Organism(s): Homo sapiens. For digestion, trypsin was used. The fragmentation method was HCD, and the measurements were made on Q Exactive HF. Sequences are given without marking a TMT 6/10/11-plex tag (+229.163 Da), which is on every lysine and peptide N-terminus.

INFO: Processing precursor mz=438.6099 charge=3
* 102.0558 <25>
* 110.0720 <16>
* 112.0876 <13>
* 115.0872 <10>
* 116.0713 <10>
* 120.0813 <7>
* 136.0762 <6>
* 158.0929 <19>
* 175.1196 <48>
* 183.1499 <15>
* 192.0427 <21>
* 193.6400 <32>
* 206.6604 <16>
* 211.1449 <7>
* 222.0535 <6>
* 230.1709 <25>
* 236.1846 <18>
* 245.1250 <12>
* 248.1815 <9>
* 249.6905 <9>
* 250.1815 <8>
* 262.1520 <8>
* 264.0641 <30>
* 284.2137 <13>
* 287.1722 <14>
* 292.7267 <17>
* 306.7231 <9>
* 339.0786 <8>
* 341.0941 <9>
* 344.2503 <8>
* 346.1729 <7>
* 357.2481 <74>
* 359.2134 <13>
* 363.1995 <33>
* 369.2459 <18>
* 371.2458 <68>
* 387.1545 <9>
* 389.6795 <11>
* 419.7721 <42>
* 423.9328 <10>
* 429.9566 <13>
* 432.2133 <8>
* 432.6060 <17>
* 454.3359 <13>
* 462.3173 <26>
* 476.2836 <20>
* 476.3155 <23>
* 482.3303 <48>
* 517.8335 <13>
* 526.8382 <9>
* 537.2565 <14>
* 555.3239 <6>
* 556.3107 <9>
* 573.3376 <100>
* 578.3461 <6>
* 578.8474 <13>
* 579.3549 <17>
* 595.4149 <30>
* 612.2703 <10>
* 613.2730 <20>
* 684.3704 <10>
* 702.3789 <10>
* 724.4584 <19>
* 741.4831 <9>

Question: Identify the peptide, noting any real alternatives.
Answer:
1) RIIEPLTSR	0.99

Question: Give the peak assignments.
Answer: {"573.34": "y5", "371.25": "b4++", "482.33": "b2-NH3", "175.12": "y1", "419.77": "b5++", "363.20": "y3", "193.64": "b1++", "595.41": "b3-NH3", "230.17": "tag ion", "102.06": "imm. E", "476.32": "b6++", "476.28": "y4", "724.46": "b4-NH3", "158.09": "y1-NH3", "432.61": "parent-H2O+++", "183.15": "internal-PL-CO", "287.17": "y5++", "112.09": "imm. R-NH3", "517.83": "b7-H2O++", "245.13": "y2-NH3", "702.38": "y6", "684.37": "y6-H2O", "556.31": "y5-NH3", "306.72": "b3++", "526.84": "b7++", "741.48": "b4", "262.15": "y2", "250.18": "b2++", "211.14": "internal-PL", "346.17": "y3-NH3", "555.32": "y5-H2O"}

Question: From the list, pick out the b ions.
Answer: b1, b2, b3, b4, b5, b6 and b7.